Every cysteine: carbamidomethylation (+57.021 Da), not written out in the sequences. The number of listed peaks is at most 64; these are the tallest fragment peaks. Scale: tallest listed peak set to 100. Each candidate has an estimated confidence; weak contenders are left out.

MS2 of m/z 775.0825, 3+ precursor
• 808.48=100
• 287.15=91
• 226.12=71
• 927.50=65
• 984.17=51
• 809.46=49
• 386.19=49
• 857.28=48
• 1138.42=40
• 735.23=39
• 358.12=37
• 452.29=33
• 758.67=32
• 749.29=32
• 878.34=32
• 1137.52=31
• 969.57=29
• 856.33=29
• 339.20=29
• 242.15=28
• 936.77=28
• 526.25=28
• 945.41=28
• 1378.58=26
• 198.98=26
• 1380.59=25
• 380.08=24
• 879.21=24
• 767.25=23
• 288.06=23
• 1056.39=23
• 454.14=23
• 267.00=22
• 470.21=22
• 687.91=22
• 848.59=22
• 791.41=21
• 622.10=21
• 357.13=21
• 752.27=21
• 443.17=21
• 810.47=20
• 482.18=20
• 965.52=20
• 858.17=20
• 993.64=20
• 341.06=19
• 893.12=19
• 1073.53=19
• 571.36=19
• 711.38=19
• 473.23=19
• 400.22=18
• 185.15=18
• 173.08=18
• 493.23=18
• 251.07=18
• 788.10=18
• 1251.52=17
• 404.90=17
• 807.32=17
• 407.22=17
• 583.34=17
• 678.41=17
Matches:
* DGNVLLHEMQIQHPTASLIAK(+8.01) [99%]
Matched intensity: 58%; Bonds covered: 16 of 20; Protein match: T-complex protein 1 subunit zeta (CCT6A, P40227); Location: 59-79; Organism: Homo sapiens; Observed mass: 2322.226 Da
Peaks accounted for: 226.12: y2; 339.20: y3; 452.29: y4; 711.38: y7; 808.48: y8; 404.90: y8(2+); 945.41: y9; 473.23: y9(2+); 1073.53: y10; 788.10: y14(2+); 856.33: y15(2+); 969.57: y17(2+); 173.08: b2; 287.15: b3; 386.19: b4; 749.29: b7; 878.34: b8; 1137.52: b10; 1378.58: b12; 758.67: b13(2+); 807.32: b14(2+); 857.28: b15(2+); 893.12: b16(2+); 936.77: b17(2+); 791.41: y8-17; 482.18: b5-17; 848.59: b15-18(2+); 984.17: b18-18(2+); 927.50: b17-18(2+) or y9-18; 809.46: y8+i

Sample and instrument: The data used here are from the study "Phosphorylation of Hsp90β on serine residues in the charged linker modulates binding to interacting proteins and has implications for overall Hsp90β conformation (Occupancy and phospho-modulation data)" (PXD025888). Species sampled: Homo sapiens. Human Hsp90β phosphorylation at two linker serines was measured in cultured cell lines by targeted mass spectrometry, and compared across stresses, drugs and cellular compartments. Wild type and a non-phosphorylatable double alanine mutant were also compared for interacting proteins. Recorded on Orbitrap Fusion. MS2 resolution: low (0.5 m/z tolerance).